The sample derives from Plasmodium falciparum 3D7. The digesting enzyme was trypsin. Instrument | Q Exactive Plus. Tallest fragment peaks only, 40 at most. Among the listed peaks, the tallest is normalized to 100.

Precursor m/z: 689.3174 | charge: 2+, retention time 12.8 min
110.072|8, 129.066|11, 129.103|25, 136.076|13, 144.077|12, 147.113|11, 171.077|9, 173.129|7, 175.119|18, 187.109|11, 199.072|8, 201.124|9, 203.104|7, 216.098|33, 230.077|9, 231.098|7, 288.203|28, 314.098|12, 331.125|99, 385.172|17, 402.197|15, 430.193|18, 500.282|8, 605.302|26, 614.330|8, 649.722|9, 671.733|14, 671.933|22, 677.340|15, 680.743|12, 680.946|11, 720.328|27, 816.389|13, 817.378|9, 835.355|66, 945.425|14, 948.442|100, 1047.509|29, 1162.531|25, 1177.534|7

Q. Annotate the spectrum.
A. 175.119 [y1 +R]; 605.302 [y5]; 720.328 [y6 +D]; 835.355 [y7 +D]; 948.442 [y8 +L]; 1047.509 [y9 +V]; 1162.531 [y10 +D]; 216.098 [b2 +TN]; 331.125 [b3 +D]; 430.193 [b4 +V]; 199.072 [b2-NH3]; 314.098 [b3-NH3]; 402.197 [a4]; 230.077 [int(ND)]

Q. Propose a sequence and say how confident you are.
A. TNDVLDDTNTNR [99%]

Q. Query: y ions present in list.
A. y1, y5, y6, y7, y8, y9 and y10.

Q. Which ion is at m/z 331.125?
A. Peak at m/z 331.125, assigned b3: the first 3 residues (TND), charge 1+.

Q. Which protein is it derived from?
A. Zinc finger protein, putative (PF3D7_1220000, Q8I5L2), residues 201 to 212.

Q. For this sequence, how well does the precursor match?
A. From the calculated m/z, 689.3157, an error of +2.5 ppm follows.